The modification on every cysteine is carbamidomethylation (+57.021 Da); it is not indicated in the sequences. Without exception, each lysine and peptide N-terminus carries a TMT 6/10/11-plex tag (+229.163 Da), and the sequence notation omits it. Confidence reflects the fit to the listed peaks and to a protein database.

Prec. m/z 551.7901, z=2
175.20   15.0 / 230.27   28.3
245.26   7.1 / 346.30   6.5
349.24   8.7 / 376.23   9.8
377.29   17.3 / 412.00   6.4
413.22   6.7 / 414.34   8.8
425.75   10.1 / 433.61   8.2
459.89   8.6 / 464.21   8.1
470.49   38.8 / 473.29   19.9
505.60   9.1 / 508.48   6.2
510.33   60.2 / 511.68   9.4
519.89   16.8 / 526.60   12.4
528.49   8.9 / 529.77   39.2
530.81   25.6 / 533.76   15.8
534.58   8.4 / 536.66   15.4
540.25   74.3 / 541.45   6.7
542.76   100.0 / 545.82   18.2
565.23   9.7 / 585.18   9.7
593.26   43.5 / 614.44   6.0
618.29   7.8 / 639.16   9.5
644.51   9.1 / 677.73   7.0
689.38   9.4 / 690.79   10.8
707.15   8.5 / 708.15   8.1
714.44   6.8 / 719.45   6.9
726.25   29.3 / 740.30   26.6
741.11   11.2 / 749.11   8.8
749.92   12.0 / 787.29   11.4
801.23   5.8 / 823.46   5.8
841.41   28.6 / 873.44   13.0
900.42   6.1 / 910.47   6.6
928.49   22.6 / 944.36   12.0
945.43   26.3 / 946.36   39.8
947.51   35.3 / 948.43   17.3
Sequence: FSEFTSR
Confidence: 0.99
Next best: none
Modified residues: only the fixed ones; Precursor error: -0.1 ppm; Share of listed intensity explained: 38%; Bonds covered: 6 of 6; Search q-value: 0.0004; Observed mass: 1101.566 Da; Residues the ladder does not order: none
Peak identities: 542.76 is precursor-18^2 | 510.33 is y4 | 593.26 is b3 | 726.25 is y6 | 841.41 is b5 | 740.30 is b4 | 928.49 is b6 | 377.29 is b1 | 175.20 is y1 | 741.11 is b4 13C | 565.23 is a3 | 639.16 is y5 | 349.24 is a1 | 464.21 is b2 | 245.26 is y2-17 | 910.47 is b6-18 | 346.30 is y3-17 | 900.42 is a6 | 823.46 is b5-18

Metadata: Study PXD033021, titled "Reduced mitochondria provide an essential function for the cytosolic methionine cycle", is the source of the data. Taxonomy: Paratrimastix pyriformis. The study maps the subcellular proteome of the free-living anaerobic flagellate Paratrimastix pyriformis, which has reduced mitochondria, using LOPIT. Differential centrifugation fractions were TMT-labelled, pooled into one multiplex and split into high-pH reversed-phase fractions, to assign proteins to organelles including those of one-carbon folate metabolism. Conditions of this sample: material: cells; tmt channels: differential centrifugation subcellular fractions (LOPIT). Proteolytic enzyme: trypsin. The instrument in this experiment was Orbitrap Fusion; ions were fragmented by CID. Low-resolution MS/MS; allow 0.5 m/z on fragment masses.